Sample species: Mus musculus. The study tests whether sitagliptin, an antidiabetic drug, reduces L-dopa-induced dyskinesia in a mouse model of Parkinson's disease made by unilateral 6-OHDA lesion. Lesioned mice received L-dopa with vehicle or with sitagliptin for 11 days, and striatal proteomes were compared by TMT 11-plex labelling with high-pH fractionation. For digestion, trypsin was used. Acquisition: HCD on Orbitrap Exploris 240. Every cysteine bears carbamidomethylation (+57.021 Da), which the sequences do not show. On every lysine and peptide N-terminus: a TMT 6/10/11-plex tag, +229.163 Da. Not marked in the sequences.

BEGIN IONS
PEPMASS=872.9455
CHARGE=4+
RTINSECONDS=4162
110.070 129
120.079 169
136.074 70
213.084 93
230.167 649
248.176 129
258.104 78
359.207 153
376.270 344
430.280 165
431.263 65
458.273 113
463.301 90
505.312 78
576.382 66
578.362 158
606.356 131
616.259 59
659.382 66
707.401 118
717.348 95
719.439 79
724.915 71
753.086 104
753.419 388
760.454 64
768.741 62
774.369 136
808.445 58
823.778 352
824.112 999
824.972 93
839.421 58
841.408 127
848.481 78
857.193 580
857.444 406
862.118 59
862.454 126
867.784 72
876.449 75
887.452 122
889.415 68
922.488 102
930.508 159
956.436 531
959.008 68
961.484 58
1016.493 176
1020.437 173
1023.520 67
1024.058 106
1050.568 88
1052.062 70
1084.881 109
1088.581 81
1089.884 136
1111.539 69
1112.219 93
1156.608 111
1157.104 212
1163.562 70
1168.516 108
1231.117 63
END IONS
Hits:
  EVM(+15.99)NADDPDLQRPDEEAIKEITEK, probable
Mods: oxidation on M3
Monoisotopic mass: 3487.7961 Da
Mass error: -12.4 ppm
Share of listed intensity explained: 46%
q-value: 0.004
Neutral mass: 3487.753 Da
Order not shown by the fragments: M3-D6, P8-D9, L10-R12, P13-K19
Interpreted peaks:
- 230.17: cleaved tag
- 359.21: b1
- 376.27: y1
- 430.28: a2
- 458.27: b2
- 505.31: y2
- 606.36: y3
- 719.44: y4
- 753.09: y15+++
- 823.78: y17+++
- 824.11: y17+++ isotope
- 841.41: b6-CH4SO
- 848.48: y5
- 862.12: y18+++
- 862.45: y18+++ isotope
- 930.51: y12++
- 956.44: b7-CH4SO
- 1020.44: b7
- 1168.52: b9-CH4SO